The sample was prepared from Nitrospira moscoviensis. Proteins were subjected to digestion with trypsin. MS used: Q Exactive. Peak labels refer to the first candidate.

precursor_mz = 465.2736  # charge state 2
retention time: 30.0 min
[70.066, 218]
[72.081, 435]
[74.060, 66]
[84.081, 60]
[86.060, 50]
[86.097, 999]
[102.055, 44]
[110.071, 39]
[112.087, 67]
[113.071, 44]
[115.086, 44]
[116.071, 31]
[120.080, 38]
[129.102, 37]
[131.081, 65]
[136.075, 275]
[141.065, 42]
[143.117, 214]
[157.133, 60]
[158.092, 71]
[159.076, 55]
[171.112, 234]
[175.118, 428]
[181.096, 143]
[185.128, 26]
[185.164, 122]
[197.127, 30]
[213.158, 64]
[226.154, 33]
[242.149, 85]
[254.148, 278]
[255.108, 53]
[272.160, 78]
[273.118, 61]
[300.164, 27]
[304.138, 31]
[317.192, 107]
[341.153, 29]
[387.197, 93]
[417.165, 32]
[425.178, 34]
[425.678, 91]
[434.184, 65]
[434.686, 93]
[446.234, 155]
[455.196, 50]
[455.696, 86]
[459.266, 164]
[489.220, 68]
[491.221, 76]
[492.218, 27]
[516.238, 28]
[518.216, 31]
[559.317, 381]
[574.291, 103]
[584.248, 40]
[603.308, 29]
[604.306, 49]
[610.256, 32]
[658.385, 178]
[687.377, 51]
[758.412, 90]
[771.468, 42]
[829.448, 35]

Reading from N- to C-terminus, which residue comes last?
R (arginine).

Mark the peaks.
| m/z | ion |
|---|---|
| 175.118 | y1 |
| 317.192 | y3 |
| 446.234 | y4 |
| 559.317 | y5 |
| 658.385 | y6 |
| 771.468 | y7 |
| 159.076 | b2 |
| 272.160 | b3 |
| 158.092 | y1-NH3 |
| 300.164 | y3-NH3 |
| 141.065 | b2-H2O |
| 254.148 | b3-H2O |
| 131.081 | a2 |
| 185.164 | internal-LV-CO |
| 213.158 | internal-LV |
| 72.081 | imm. V |
| 74.060 | imm. T |
| 86.097 | imm. L/I |
| 102.055 | imm. E |
| 112.087 | imm. R-NH3 |

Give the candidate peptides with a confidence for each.
GTLVIEAAR (0.99)